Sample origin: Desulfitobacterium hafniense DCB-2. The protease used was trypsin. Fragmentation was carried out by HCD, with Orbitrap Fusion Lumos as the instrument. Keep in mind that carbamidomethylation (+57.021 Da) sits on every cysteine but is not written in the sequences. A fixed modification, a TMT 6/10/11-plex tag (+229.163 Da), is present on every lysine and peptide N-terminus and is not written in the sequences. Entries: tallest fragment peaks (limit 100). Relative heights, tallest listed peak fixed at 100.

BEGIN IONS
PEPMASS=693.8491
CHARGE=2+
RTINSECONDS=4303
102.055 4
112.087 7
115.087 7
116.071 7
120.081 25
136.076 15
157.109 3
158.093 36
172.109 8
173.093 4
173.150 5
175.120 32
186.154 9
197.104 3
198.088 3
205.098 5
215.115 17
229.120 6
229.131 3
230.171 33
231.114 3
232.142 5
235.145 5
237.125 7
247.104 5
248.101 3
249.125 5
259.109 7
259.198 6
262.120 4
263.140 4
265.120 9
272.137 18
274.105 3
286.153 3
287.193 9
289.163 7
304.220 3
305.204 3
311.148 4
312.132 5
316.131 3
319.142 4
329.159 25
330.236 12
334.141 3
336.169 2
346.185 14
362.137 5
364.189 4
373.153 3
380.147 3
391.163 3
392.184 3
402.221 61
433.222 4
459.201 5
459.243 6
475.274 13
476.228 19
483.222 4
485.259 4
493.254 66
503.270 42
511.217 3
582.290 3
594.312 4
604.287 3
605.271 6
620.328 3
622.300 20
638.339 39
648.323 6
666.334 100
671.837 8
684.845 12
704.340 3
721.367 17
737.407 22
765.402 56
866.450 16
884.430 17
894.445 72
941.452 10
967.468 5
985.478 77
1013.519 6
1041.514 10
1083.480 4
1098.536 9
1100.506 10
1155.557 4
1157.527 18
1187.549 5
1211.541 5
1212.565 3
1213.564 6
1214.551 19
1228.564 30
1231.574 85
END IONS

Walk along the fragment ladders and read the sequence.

With a charge of 2+, the precursor at m/z 693.8491 amounts to 1385.684 Da as a neutral molecule.

Series: y; read from: C-terminus; start: water plus a proton (19.018):
y1 175.120: +156.102 = R
y2 232.142: +57.022 = G
y3 289.163: +57.021 = G
y4 346.185: +57.022 = G
y5 493.254: +147.069 = F
y6 622.300: +129.046 = E
y7 721.367: +99.067 = V
y8 884.430: +163.063 = Y
y9 985.478: +101.048 = T
y10 1100.506: +115.028 = D
Whole peptide (MH+) minus the last y ion: 286.18 = G with the terminal +229.16

b series, N-terminal end first, starting from the mass of a proton (1.007):
b1 287.193: +286.186 = G with the terminal +229.16
b2 402.221: +115.028 = D
b3 503.270: +101.049 = T
b4 666.334: +163.064 = Y
b5 765.402: +99.068 = V
b6 894.445: +129.043 = E
b7 1041.514: +147.069 = F
b8 1098.536: +57.022 = G
b9 1155.557: +57.021 = G
Spacing between the final b ion and MH+ minus water: 213.12 = maybe G + R, or N + V; order not shown

Record: peptide GDTYVEFGGGR, matched; mass 1385.678 Da, calculated.

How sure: 0.99
Peak annotations: imm E = 102.055, imm R-NH3 = 112.087, imm F = 120.081, imm Y = 136.076, y1-H2O = 157.109, y1-NH3 = 158.093, y1 = 175.120, internal-FG = 205.098, y2-NH3 = 215.115, internal-VE = 229.120, intact tag = 230.171, y2 = 232.142, internal-YV-CO = 235.145, internal-TY-CO = 237.125, a1 = 259.198, internal-FGG = 262.120, internal-YV = 263.140, internal-TY = 265.120, y3-NH3 = 272.137, b1 = 287.193, y3 = 289.163, internal-EFG-H2O = 316.131, internal-FGGG = 319.142, y4-NH3 = 329.159, internal-EFG = 334.141, y4 = 346.185, internal-DTY-H2O = 362.137, internal-TYV = 364.189, internal-DTY = 380.147, internal-EFGG = 391.163, internal-YVE = 392.184, b2 = 402.221, a3 = 475.274, y5-NH3 = 476.228, b3-H2O = 485.259, y5 = 493.254, b3 = 503.270, y6-H2O = 604.287, y6-NH3 = 605.271, y6 = 622.300, a4 = 638.339, b4-H2O = 648.323, b4 = 666.334, parent-H2O^2 = 684.845, y7-NH3 = 704.340, y7 = 721.367, a5 = 737.407, b5 = 765.402, a6 = 866.450, y8 = 884.430, b6 = 894.445, y9-H2O = 967.468, y9 = 985.478, a7 = 1013.519, b7 = 1041.514, y10-NH3 = 1083.480, b8 = 1098.536, y10 = 1100.506, b9 = 1155.557